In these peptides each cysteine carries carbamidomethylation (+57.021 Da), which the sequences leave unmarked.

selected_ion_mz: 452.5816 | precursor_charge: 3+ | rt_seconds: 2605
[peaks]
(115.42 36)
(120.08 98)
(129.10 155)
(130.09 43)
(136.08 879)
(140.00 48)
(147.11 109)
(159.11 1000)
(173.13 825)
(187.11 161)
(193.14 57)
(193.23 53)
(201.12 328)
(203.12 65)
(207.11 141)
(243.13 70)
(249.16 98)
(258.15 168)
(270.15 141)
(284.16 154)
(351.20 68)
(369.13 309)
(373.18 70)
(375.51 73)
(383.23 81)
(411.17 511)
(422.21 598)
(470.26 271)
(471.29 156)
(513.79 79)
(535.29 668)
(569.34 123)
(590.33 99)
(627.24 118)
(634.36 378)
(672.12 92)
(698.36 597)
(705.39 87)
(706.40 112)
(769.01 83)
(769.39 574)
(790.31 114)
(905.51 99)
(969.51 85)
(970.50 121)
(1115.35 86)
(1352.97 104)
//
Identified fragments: 147.11 -> y1+, 422.21 -> y3+, 535.29 -> y4+, 698.36 -> y5+, 769.39 -> y6+, 969.51 -> y8+, 187.11 -> b2+, 129.10 -> y1-H2O+, 130.09 -> y1-NH3+, 258.15 -> y2-NH3+, 471.29 -> y4-CH4SO+, 634.36 -> y5-CH4SO+, 705.39 -> y6-CH4SO+, 905.51 -> y8-CH4SO+, 270.15 -> b3-H2O+, 470.26 -> b5-H2O+, 569.34 -> b6-H2O+, 159.11 -> a2+, 173.13 -> int VT-CO, 201.12 -> int VT, 136.08 -> Y immonium
Best candidate: SVTVTVAYLM[Oxidation]QK
Reliability: 99%
Elemental formula: C60H102N14O19S; Error: +4.7 ppm; Matched intensity: 72%; Bond coverage: 7 of 11; Neutral mass: 1354.723 Da

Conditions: The sample under study is from Homo sapiens. The peptides result from digestion with trypsin. The fragmentation method was HCD.